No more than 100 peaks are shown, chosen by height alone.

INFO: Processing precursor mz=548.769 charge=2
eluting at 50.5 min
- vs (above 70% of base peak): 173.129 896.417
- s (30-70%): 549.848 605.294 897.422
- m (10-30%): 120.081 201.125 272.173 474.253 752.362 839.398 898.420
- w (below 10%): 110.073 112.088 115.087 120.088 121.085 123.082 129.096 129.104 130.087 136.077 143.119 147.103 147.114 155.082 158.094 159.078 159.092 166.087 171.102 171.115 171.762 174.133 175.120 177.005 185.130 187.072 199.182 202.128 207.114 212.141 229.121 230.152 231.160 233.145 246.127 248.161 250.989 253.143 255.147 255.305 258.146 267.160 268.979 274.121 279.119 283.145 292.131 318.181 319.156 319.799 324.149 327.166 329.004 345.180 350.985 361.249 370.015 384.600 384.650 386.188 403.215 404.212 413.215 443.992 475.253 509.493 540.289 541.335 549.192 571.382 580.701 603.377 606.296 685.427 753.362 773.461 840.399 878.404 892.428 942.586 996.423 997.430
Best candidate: SLGSFMAMPR
Conf.: 99%
Chemical formula: C47H77N13O13S2 | Bond coverage: 8 of 9 | Source protein: Cyclin-dependent kinase 17 (CDK17, Q00537) | Position in protein: 80-89 | Observed mass: 1095.523 Da
Fragment annotation:
ion	m/z
y1	175.12
y2	272.17
y3	403.22
y4	474.25
y5	605.29
y6	752.36
y7	839.40
y8	896.42
b2	201.13
b3	258.15
b4	345.18
y1-NH3	158.09
y2-NH3	255.15
y3-NH3	386.19
y8-H2O	878.40
b4-H2O	327.17
a2	173.13
a3	230.15
int. LG-CO	143.12
int. LG	171.12
int. GSF-H2O	274.12
int. FM	279.12
int. GSF	292.13
Imm-R-NH3	112.09
Imm-F	120.08
Imm-F isotope	121.09
a2 isotope	174.13
b2 isotope	202.13
y4 isotope	475.25
y5 isotope	606.30
y6 isotope	753.36
y7 isotope	840.40
y8 isotope	897.42
y8 2nd isotope	898.42

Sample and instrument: Sample species: Homo sapiens. Fragmentation mode: HCD.